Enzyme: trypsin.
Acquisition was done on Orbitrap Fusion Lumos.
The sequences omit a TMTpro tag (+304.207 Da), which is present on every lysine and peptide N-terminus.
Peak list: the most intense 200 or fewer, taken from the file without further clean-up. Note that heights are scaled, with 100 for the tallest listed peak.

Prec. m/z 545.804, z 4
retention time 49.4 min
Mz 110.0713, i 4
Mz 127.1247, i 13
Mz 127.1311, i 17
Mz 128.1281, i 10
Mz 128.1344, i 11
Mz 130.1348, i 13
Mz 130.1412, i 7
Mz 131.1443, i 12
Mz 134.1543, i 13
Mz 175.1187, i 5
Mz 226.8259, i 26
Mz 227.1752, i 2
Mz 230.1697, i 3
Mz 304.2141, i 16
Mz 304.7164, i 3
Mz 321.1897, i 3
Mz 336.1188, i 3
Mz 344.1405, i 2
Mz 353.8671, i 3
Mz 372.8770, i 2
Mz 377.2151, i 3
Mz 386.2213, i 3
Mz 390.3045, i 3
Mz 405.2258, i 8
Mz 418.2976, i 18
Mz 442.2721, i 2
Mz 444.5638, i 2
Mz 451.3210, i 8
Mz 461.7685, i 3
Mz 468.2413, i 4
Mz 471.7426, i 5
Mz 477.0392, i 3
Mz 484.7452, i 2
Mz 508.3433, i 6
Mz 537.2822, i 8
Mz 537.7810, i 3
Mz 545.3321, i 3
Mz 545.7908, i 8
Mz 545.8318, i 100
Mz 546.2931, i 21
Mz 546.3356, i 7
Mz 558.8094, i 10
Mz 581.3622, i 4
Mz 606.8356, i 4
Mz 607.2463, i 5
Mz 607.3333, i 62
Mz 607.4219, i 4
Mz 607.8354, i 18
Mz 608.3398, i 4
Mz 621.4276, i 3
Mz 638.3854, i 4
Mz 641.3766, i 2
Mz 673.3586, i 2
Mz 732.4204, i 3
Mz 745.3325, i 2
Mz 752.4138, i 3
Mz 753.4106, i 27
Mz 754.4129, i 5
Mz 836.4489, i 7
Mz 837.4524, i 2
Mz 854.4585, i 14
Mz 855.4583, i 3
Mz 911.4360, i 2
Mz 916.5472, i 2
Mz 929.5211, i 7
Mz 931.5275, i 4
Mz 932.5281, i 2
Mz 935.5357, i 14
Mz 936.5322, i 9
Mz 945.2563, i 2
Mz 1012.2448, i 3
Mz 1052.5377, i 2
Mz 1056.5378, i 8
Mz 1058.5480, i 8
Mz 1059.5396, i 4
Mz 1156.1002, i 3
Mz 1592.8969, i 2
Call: IYGDTIPGHQ[Deamidated]ADKR
Posterior probability: 95%
Mods: deamidation on Q10 | Chemical formula: C84[13C]14H156N22[15N]4O29 | Matched intensity: 51% | Bonds covered: 11 of 13 | Order not shown by the fragments: Q10-D12
Ion assignments: [(175.1187, "y1"), (607.4219, "y2"), (304.2141, "y2++"), (461.7685, "y5++"), (353.8671, "y6+++"), (558.8094, "y7++"), (372.8770, "y7+++"), (607.3333, "y8++"), (405.2258, "y8+++"), (418.2976, "b1"), (581.3622, "b2"), (638.3854, "b3"), (753.4106, "b4"), (854.4585, "b5"), (836.4489, "b5-H2O"), (390.3045, "a1"), (336.1188, "internal-YGD"), (607.2463, "internal-PGHQ[Deamidated]AD"), (110.0713, "immonium H"), (127.1247, "reporter ion"), (127.1311, "reporter ion"), (128.1281, "reporter ion"), (128.1344, "reporter ion"), (130.1348, "reporter ion"), (130.1412, "reporter ion"), (131.1443, "reporter ion"), (134.1543, "reporter ion"), (304.7164, "y2++ 13C"), (607.8354, "y8++ 13C"), (608.3398, "y8++ 13C2"), (754.4129, "b4 13C"), (837.4524, "b5-H2O 13C"), (855.4583, "b5 13C")]